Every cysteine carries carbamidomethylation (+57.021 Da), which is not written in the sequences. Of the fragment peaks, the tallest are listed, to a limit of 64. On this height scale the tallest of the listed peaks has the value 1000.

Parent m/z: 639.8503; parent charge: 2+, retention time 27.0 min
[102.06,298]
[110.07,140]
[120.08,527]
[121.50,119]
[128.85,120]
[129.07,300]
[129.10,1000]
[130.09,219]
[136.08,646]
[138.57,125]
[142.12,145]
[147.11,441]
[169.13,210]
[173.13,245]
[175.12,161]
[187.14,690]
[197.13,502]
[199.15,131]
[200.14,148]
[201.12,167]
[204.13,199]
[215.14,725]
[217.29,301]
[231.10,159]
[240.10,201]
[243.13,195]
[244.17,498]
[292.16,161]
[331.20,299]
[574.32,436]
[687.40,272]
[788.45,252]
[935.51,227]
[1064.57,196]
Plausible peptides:
#1 LTEFTLGSVSPK - firm, 99%
Modifications: none
Molecular formula: C58H95N13O19
Monoisotopic mass: 1277.6867 Da
Error: -0.5 ppm
Cleavages seen: 8 of 11
Protein: Uncharacterized protein (H312_01970, A0A059F044)
Residues: 163-174
Precursor neutral mass: 1277.686 Da
Peak identities: 102.06 is Imm-E, 120.08 is Imm-F, 129.10 is y1-H2O, 130.09 is y1-NH3, 147.11 is y1, 187.14 is a2, 197.13 is b2-H2O, 215.14 is b2, 231.10 is TE internal, 244.17 is y2, 331.20 is y3, 574.32 is y6, 687.40 is y7, 788.45 is y8, 935.51 is y9, 1064.57 is y10

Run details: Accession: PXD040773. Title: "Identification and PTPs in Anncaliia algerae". The sample was obtained from Anncaliia algerae. Recorded for this sample: material: purified polar tubes from germinated spores; extract: total extract: 2.5% SDS with 100 mM DTT. Proteolysis: trypsin. Note that the data were acquired on Q Exactive HF with HCD fragmentation.